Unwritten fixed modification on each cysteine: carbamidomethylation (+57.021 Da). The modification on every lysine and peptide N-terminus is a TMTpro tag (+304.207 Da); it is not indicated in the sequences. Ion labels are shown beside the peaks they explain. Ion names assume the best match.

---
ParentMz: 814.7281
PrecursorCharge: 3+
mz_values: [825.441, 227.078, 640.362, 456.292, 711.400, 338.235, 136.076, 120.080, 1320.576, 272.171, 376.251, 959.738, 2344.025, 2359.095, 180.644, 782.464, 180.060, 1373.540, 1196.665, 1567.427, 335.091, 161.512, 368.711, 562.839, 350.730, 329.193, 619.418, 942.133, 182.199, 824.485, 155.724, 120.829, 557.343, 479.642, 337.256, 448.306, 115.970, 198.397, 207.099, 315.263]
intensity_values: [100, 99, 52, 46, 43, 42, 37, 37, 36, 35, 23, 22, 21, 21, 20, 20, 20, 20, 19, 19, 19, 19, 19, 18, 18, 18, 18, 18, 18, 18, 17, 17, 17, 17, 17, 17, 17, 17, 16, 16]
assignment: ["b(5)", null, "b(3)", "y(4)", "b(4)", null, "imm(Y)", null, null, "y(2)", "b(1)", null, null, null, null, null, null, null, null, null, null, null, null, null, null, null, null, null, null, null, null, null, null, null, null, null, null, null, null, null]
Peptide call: AYTANLGQPDEEDYDAIPR
Posterior probability: 80%
Runners-up: none
Measured neutral mass: 2441.162 Da

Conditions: For digestion, trypsin was used. Measured on Orbitrap Exploris 480. Note that fragments of known charge are reported as if singly charged.